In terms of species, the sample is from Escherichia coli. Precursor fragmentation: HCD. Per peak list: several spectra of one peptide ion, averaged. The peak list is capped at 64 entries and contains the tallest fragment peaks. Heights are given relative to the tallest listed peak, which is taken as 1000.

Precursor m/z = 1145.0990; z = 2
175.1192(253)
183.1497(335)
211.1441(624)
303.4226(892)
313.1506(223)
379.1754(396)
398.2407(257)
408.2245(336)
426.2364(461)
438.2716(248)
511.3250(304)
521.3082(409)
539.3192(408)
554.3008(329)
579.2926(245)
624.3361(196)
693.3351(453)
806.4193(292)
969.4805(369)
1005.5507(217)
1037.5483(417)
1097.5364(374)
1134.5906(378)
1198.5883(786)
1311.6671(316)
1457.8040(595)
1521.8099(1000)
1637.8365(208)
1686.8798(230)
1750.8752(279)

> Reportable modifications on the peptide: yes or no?
Yes, it bears oxidation on M20.

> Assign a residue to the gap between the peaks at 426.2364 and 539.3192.
Here the gap is 113.0828, a match for leucine or isoleucine (L/I) with its residue mass of 113.0841.

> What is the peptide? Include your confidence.
1) GSAPLINDPLLTQYINSLGM[Oxidation]R: 99%

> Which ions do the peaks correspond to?
1521.8099 [y13] | 1198.5883 [y10] | 211.1441 [internal-PL] | 1457.8040 [y13-CH4SO] | 426.2364 [b5] | 693.3351 [y6] | 1037.5483 [y18²⁺] | 521.3082 [b6-H2O] | 539.3192 [b6] | 379.1754 [y3] | 1134.5906 [y10-CH4SO] | 1097.5364 [y9] | 969.4805 [y8] | 408.2245 [b5-H2O] | 183.1497 [internal-PL-CO] | 1311.6671 [y11] | 511.3250 [a6] | 806.4193 [y7] | 1750.8752 [y15] | 398.2407 [a5] | 175.1192 [y1] | 438.2716 [internal-PLIN] | 579.2926 [y5] | 1686.8798 [y15-CH4SO] | 313.1506 [b4] | 1005.5507 [y18-CH4SO²⁺]

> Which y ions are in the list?
y1, y3, y5, y6, y7, y8, y9, y10, y11, y13, y15 and y18.

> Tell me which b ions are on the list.
b4, b5 and b6.

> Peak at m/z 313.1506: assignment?
The peak at m/z 313.1506 belongs to b4, i.e. the first 4 residues (GSAP), charge 1+.

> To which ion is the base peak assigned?
The m/z 1521.8099 peak is y13, meaning the last 13 residues (PLLTQYINSLGMR), charge 1+.